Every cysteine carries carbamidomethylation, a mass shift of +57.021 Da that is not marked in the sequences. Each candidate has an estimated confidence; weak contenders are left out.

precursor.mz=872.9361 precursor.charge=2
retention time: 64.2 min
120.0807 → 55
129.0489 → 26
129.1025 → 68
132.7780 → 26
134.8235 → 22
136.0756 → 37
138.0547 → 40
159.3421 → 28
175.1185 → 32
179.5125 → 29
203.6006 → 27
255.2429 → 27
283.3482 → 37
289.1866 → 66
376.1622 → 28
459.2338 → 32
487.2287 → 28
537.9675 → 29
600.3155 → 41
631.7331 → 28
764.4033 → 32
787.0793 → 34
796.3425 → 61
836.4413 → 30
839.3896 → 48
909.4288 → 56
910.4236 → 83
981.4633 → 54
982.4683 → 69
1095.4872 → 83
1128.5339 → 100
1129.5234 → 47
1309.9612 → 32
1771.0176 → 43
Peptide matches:
* KFNNLFAAGNYSEAAK | 90%
Elemental formula: C79H117N21O24
Calculated monoisotopic mass: 1743.8580 Da
Precursor error: -0.2 ppm
Protein: Clathrin heavy chain (cltca, A0A8P4G7Q3)
Location: 367-382
Species: Dicentrarchus labrax
Residues the ladder does not order: K1-L5, G9-E13, A14-K16
Peak labels:
- 1128.5339: y11+
- 910.4236: y9+
- 129.1025: y1-H2O+
- 289.1866: y3+
- 120.0807: immonium F
- 981.4633: y10+
- 839.3896: y8+
- 600.3155: b5-NH3+
- 136.0756: immonium Y
- 764.4033: b6+
- 487.2287: b4-NH3+
- 376.1622: internal FNN

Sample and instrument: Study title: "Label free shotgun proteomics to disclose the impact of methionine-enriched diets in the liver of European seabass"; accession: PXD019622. Species sampled: Dicentrarchus labrax. Experimental condition: material: liver; time: 85 days of feeding. Digestion enzyme: trypsin. MS instrument: Q Exactive.